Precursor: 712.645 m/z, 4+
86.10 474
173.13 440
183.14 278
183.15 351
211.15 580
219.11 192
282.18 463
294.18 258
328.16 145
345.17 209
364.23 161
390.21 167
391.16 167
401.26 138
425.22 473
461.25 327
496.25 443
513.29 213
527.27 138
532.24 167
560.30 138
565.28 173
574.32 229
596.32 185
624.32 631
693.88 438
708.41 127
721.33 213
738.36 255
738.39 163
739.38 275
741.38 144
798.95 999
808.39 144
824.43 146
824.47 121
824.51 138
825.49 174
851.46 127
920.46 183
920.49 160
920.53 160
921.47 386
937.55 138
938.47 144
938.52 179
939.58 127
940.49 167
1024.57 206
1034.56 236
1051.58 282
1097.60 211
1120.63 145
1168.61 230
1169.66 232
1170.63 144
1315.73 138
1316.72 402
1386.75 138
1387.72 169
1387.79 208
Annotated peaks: y4 (461.25), y5 +L (574.32), y7 +LH (824.47), y8 +L (937.55), y9 +C(cam) (1097.60), y10 +A (1168.61), y10^3 (390.21), y12 +AF (1386.75), y12^2 (693.88), y14^2 +PL (798.95), b8 (824.43), b9 +N (938.47), b10 +L (1051.58), y8-NH3 (920.53), y24-NH3^2 (1315.73), b9-H2O (920.46), b9-NH3 (921.47), a2 (173.13), int PPV (294.18), int PPVM (425.22), int PVMAQ (527.27), int PPVMAQ (624.32), immonium L/I (86.10)
Candidate peptides:
  SLPPVMAQNLSIPLAFAC(cam)LLHLANEK, fairly confident
Theoretical neutral mass: 2846.5187 Da
Explained intensity: 46%
Cleavages seen: 11 of 25
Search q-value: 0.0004
Source protein: Condensin complex subunit 2 (NCAPH, Q15003)
Protein positions: 697-722
Organism: Homo sapiens
Neutral mass: 2846.551 Da
Stretches of unproven order: S1-Q8, S11-I12, P13-L14, A15-F16, L20-H21, A23-K26

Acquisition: Origin (species): Homo sapiens. The proteins were cleaved with trypsin. Instrument = TripleTOF 5600.